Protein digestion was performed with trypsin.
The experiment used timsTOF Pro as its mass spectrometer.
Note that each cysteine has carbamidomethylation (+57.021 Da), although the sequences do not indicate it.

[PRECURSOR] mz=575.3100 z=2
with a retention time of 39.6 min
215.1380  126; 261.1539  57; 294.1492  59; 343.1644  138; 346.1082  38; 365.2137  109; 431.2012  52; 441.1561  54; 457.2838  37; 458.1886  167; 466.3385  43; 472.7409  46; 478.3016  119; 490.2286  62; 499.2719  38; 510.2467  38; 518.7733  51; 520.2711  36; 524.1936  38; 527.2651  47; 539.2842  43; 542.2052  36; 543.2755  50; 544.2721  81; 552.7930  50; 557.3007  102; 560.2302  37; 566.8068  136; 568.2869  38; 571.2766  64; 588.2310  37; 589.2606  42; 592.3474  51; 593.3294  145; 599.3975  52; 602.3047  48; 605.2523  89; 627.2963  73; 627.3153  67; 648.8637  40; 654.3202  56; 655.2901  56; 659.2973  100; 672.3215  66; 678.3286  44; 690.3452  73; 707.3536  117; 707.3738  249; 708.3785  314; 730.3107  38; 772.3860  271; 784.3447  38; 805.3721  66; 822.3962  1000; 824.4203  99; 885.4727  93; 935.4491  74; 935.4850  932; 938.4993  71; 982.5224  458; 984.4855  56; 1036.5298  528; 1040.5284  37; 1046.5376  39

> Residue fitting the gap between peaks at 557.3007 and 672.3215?
Gap of 115.0208 observed, consistent with residue mass 115.0269 for aspartate (D).

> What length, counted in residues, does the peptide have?
10 residues in total.

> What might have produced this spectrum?
LTLDNDLFAK (confident)

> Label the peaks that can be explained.
y3	365.2137
y4	478.3016
y5	593.3294
y6	707.3738
y7	822.3962
y8	935.4850
y9	1036.5298
y9^2+	518.7733
b2	215.1380
b5	557.3007
b6	672.3215
y6-NH3	690.3452
y7-NH3	805.3721
b5-H2O	539.2842
b6-NH3	655.2901
p-NH3^2+	566.8068
int. LDND	458.1886
int. NDLF	490.2286

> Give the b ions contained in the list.
b2, b5 and b6.

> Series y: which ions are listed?
y3, y4, y5, y6, y7, y8 and y9.

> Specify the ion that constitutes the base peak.
m/z 822.3962 is y7: the last 7 residues (DNDLFAK), charge 1+.